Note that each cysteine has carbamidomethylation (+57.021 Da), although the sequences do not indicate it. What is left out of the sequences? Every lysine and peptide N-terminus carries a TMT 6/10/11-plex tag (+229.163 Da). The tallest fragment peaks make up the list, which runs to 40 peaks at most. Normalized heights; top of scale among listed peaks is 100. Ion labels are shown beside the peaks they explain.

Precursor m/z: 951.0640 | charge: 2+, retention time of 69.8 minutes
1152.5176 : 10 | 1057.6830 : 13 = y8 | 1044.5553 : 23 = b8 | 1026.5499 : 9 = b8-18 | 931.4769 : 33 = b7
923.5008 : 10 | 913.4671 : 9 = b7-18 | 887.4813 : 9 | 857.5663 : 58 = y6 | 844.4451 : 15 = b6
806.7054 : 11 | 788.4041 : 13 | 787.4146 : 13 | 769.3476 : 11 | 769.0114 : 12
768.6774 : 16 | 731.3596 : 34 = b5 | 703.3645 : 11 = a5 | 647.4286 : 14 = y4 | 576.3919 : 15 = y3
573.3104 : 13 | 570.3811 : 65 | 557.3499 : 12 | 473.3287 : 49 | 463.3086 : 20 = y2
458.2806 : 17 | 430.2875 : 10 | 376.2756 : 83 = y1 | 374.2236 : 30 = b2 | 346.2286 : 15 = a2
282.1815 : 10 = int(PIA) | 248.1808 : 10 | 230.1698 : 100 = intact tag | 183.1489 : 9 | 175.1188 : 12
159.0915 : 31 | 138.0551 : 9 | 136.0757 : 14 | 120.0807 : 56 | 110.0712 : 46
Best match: GSPMEISLPIALSK - secure, 99%
Chemical formula: C80[13C]8H151N17[15N]2O24S | Cleavages seen: 9 of 13 | From protein: Leukotriene A-4 hydrolase (Lta4h, P24527) | Protein positions: 84-97 | Observed mass: 1900.113 Da | Residues the ladder does not order: G1-S2, P3-E5, P9-I10

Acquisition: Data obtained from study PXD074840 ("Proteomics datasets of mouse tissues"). In terms of species, the sample is from Mus musculus. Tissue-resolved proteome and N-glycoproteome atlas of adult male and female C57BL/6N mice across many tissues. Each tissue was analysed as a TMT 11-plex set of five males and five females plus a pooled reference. Sample conditions: strain: C57BL/6N; sex: male and female mixed in TMT set. For digestion, trypsin was used. Fragmentation: HCD; instrument: Orbitrap Exploris 240.